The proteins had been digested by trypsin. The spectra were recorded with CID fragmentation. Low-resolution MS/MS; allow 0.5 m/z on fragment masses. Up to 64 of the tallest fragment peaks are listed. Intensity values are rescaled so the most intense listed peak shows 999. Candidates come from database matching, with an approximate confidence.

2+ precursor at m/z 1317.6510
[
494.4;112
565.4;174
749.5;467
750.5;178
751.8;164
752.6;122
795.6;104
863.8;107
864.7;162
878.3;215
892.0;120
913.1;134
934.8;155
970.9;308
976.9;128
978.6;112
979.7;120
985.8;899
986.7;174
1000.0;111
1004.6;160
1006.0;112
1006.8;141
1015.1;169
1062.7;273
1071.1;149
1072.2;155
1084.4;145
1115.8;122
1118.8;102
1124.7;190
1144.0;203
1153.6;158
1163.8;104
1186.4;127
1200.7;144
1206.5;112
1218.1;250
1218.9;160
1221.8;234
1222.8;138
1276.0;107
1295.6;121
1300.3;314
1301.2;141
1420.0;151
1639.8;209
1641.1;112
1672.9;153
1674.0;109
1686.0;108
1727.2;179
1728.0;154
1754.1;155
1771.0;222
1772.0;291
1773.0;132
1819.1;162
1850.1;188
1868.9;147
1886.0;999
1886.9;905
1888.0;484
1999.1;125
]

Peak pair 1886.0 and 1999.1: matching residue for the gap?
Difference 113.1, in line with leucine or isoleucine (L/I) (residue mass 113.1).

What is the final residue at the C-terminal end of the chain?
The residue is lysine (K).

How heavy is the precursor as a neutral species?
That works out to 2633.287 Da: (m/z − 1.00728) × 2.

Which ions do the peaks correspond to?
y4	494.4
y5	565.4
y7	749.5
y8	864.7
y10	1062.7
y11	1218.9
y13	1420.0
y15	1639.8
y16	1727.2
y18++	985.8
y20++	1124.7
b15	1771.0
b16	1886.0
b17	1999.1
b8-NH3	978.6
b16-NH3	1868.9
y7 isotope	750.5
y16 isotope	1728.0
b15 isotope	1772.0
b16 isotope	1886.9

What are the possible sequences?
ISWYDNESGYSNRVVDLAAYIAK, 0.99

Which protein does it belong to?
Glyceraldehyde-3-phosphate dehydrogenase 1 (gapA, P09124), residues 310 to 332.

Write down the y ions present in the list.
y4, y5, y7, y8, y10, y11, y13, y15, y16, y18 and y20.

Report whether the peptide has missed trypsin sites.
1: after R13.

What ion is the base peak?
You are looking at b16 at m/z 1886.0, which corresponds to the first 16 residues (ISWYDNESGYSNRVVD), charge 1+.